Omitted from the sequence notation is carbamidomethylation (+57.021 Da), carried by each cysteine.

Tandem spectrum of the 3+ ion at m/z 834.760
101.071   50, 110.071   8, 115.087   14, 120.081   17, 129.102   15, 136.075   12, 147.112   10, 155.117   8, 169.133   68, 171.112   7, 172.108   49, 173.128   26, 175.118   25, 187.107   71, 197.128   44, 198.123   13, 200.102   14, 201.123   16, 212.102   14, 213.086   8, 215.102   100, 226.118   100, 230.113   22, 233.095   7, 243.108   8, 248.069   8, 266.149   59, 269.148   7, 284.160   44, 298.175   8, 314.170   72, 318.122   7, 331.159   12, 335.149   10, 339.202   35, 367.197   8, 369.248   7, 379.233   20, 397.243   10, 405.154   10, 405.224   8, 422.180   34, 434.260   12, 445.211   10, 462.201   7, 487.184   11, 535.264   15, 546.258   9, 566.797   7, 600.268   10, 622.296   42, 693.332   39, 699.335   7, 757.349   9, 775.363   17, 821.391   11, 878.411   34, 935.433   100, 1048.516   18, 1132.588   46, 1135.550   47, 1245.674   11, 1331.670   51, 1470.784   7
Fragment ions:
mz,ion
175.118,y1 +R
335.149,y2 +C
422.180,y3 +S
535.264,y4 +I
622.296,y5 +S
693.332,y6 +A
821.391,y7 +Q
878.411,y8 +G
935.433,y9 +G
1048.516,y10 +L
1135.550,y11 +S
1331.670,y13 +PV
215.102,b2 +DV
314.170,b3 +V
445.211,b4 +M
546.258,b5 +T
775.363,b7 +QT
318.122,y2-NH3
405.154,y3-NH3
757.349,b7-H2O
187.107,a2
169.133,PV-CO internal
171.112,LG internal
172.108,QA-CO internal
173.128,SL-CO internal
197.128,PV internal
200.102,QA internal
201.123,SL internal
212.102,TQ-H2O internal
230.113,TQ internal
233.095,MT internal
243.108,GGQ internal
248.069,SC internal
266.149,PVS-H2O internal
284.160,PVS internal
298.175,TPV internal
331.159,TQT internal
397.243,PVSL internal
462.201,MTQT internal
101.071,imm(Q)
Best match: DVVMTQTPVSLPVSLGGQASISCR, 99%
Modifications: only the fixed ones
Molecular formula: C105H180N30O36S2
Cleavages seen: 17 of 23
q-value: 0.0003
Observed mass: 2501.258 Da
Stretches of unproven order: D1-V2, Q6-T7, P8-L11, P12-V13

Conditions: Organism: Rattus norvegicus. Recorded for this sample: method: nanoLC-MS/MS, data-dependent acquisition, label-free. Protease for the digest: trypsin.